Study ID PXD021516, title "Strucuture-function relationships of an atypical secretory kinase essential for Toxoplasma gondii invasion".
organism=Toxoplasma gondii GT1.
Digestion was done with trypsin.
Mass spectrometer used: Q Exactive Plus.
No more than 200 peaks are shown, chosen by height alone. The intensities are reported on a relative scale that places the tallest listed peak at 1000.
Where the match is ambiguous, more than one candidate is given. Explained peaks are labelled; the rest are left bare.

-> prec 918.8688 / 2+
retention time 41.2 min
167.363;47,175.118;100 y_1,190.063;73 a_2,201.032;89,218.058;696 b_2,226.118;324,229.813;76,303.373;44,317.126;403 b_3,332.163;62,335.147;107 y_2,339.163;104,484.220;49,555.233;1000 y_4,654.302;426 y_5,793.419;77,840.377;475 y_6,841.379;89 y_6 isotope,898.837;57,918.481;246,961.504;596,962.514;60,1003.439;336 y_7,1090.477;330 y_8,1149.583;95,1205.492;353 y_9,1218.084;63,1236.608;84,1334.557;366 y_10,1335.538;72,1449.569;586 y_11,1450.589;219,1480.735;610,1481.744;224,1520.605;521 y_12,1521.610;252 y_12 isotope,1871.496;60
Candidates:
1) GC[Carbamidomethyl]VADEDSYWVGYC[Carbamidomethyl]R [99%]
Theoretical neutral mass: 1835.7243 Da | Mass error: -0.7 ppm | Explained intensity: 65% | Bond coverage: 12 of 14 | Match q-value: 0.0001 | Protein's organism: Toxoplasma gondii | Residues whose order the peaks leave open: G1-C2, G12-Y13
Probable second peptide in the scan: GPTTPFSSTPAPYSAISR (2+, m/z 918.96): 793.419: y_7; 961.504: y_9; 1149.583: y_11; 1480.735: y_14